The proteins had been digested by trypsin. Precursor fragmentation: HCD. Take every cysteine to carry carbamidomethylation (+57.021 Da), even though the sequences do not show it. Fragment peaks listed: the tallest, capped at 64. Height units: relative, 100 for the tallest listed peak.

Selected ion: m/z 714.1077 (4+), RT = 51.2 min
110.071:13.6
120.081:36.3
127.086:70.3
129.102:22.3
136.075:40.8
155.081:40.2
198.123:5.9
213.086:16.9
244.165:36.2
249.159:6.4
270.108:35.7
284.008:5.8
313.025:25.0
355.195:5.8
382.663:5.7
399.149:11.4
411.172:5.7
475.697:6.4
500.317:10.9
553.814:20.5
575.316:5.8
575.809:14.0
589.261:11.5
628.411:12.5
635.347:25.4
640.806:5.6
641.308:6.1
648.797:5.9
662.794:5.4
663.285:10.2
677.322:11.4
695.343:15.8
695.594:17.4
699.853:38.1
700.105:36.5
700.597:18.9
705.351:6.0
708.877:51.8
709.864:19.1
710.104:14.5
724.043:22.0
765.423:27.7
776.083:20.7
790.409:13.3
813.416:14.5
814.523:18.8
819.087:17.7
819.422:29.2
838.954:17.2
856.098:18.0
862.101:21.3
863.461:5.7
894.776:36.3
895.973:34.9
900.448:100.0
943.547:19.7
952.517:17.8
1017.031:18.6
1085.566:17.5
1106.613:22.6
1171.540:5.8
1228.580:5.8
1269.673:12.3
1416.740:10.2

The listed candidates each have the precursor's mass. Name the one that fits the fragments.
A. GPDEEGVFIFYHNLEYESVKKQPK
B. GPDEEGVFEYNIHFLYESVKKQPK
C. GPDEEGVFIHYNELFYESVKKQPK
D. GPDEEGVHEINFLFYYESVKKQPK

(D)

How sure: almost certain
Annotated peaks:
y2	244.165
y4	500.317
y5	628.411
y7	814.523
y8	943.547
y9	1106.613
y9 2+	553.814
y10	1269.673
y10 2+	635.347
y11	1416.740
y11 2+	708.877
y12 2+	765.423
y13 2+	838.954
y14 2+	895.973
y15 2+	952.517
y16 2+	1017.031
y17 2+	1085.566
y17 3+	724.043
y19 3+	776.083
y20 3+	819.087
y21 3+	862.101
y22 3+	900.448
y23 4+	699.853
b2	155.081
b3	270.108
b4	399.149
b8 2+	411.172
b9 2+	475.697
b11 2+	589.261
b12 2+	662.794
y1-H2O	129.102
y3-NH3	355.195
a2	127.086
precursor-NH3 4+	709.864
int PD	213.086
H immonium	110.071
F immonium	120.081
Y immonium	136.075
y23 4+ isotope	700.105
y20 3+ isotope	819.422